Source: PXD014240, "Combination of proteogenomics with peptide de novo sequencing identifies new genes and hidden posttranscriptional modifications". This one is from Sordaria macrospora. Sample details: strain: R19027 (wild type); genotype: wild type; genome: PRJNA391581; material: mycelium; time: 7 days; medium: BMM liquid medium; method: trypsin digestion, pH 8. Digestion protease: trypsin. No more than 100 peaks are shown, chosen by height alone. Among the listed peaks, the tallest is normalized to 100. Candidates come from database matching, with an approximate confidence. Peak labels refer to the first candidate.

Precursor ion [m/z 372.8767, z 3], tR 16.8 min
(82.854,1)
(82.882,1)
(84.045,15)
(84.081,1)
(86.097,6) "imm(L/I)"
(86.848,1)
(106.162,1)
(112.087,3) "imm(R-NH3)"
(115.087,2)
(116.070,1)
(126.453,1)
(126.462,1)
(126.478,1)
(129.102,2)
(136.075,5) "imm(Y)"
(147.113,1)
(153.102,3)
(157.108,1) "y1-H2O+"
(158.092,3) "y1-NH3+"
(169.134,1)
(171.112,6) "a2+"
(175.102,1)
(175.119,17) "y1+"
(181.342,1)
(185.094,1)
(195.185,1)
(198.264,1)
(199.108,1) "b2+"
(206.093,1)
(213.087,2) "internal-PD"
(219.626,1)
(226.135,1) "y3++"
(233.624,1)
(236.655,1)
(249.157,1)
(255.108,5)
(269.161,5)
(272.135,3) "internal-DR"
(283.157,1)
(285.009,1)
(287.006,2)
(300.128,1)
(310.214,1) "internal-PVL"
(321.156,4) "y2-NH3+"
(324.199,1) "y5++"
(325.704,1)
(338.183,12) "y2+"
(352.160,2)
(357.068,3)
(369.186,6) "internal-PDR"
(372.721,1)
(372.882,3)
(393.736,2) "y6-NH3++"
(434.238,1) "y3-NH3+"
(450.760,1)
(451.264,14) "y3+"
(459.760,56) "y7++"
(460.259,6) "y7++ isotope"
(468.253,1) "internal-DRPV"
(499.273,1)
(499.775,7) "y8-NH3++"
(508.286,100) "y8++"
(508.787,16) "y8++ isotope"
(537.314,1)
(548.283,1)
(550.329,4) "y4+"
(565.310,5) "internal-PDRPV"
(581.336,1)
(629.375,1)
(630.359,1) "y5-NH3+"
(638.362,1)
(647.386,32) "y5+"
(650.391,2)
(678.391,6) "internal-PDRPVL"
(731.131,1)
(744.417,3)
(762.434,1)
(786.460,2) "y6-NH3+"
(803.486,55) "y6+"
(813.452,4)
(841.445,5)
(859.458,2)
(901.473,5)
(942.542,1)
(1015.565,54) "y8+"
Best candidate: TPDRPVLYR
Reliability: 99%
Modified residues: none | Elemental formula: C50H81N15O14 | Calculated monoisotopic mass: 1115.6087 Da | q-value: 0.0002 | Source protein: Glycosyl transferase family 1 domain-containing protein (SMACR_05699, A0A8S8ZNX9)